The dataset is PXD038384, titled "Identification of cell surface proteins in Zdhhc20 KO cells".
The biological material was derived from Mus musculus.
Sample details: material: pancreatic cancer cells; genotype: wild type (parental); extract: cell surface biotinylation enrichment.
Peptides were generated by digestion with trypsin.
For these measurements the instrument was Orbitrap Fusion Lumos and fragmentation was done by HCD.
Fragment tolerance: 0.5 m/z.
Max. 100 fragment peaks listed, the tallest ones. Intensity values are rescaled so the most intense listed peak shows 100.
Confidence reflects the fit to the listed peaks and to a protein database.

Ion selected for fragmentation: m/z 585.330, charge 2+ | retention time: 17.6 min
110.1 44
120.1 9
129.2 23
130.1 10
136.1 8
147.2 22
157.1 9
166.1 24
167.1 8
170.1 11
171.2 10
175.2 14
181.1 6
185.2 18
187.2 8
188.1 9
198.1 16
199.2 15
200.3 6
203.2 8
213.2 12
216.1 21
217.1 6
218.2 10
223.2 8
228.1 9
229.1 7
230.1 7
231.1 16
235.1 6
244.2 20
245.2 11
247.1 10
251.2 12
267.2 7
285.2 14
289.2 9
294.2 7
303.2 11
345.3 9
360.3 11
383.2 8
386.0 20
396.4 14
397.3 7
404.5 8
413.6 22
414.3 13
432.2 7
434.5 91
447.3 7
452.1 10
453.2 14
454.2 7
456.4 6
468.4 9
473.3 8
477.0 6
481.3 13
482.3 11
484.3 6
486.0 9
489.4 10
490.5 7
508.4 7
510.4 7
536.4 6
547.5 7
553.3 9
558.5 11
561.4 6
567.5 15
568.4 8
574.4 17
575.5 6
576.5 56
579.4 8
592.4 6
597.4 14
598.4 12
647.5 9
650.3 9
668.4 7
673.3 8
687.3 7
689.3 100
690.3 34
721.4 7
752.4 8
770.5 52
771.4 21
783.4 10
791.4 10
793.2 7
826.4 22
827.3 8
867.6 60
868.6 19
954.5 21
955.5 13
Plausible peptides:
  QSSPPVTLAAAK - almost certain
Organism: Mus musculus
Cleavage: one end was not made by the enzyme
Assigned peaks: y1-H2O at 129.2, y1 at 147.2, a2 at 188.1, b2-H2O at 198.1, b2 at 216.1, y2 at 218.2, b3-H2O at 285.2, y3 at 289.2, b3 at 303.2, y4 at 360.3, b4-NH3 at 383.2, y8²⁺ at 386.0, y9²⁺ at 434.5, y5-NH3 at 456.4, y5 at 473.3, y6 at 574.4, y6 M+1 at 575.5, precursor-H2O²⁺ at 576.5, b6-NH3 at 579.4, y7 at 673.3, y8 at 770.5, y8 M+1 at 771.4, y9 at 867.6, y9 M+1 at 868.6, y10 at 954.5, y10 M+1 at 955.5